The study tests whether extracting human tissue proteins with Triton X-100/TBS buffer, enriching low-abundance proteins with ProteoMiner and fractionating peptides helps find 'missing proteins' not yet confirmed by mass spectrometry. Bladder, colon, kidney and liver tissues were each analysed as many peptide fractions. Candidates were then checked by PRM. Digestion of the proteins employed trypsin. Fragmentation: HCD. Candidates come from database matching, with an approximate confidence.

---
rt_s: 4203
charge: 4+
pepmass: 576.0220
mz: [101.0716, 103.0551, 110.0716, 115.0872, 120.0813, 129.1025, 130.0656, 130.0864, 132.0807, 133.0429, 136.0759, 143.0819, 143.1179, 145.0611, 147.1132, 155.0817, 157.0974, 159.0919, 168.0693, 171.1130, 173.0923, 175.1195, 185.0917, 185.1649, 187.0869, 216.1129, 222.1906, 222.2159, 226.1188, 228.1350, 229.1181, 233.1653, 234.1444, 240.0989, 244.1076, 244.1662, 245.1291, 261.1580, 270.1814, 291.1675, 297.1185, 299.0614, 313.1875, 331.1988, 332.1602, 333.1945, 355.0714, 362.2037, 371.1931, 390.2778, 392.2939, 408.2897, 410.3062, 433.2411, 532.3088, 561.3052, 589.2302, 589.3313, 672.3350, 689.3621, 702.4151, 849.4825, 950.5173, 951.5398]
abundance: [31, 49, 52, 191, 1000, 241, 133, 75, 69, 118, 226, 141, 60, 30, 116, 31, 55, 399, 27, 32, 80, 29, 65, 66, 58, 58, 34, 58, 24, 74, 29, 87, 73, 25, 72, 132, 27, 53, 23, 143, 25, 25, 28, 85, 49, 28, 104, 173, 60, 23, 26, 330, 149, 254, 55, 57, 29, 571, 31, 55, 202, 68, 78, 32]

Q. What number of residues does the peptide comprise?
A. 23 residues.

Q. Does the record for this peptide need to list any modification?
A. Yes. On the peptide: carbamidomethylation on C5 and carbamidomethylation on C13.

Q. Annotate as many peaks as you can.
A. 115.0872 (a2+) | 120.0813 (immonium F) | 129.1025 (y1-H2O+) | 130.0864 (y1-NH3+) | 133.0429 (immonium C(cam)) | 143.0819 (b2+) | 143.1179 (int(IG-CO)) | 145.0611 (int(GS)) | 147.1132 (y1+) | 157.0974 (int(GV)) | 159.0919 (immonium W) | 171.1130 (int(IG)) | 173.0923 (y4-NH3++) | 216.1129 (int(GW-CO)) | 228.1350 (int(GVA)) | 229.1181 (int(LD)) | 233.1653 (int(FI-CO)) | 234.1444 (y2+) | 244.1076 (int(GW)) | 261.1580 (int(FI)) | 270.1814 (int(IGV)) | 291.1675 (y3+) | 362.2037 (y4+) | 371.1931 (b4+) | 433.2411 (y5+) | 532.3088 (y6+) | 589.3313 (y7+) | 702.4151 (y8+) | 849.4825 (y9+)

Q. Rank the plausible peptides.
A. AALDC[+57.0215]TTAGWGSC[+57.0215]TFIGVAAGSK (confidence 99%)

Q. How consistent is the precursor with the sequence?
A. With a calculated m/z of 576.0214, the error comes to +1.0 ppm.

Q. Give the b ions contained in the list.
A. b2 and b4.

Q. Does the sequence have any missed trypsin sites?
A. None were missed.

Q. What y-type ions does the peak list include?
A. y1, y2, y3, y4, y5, y6, y7, y8 and y9.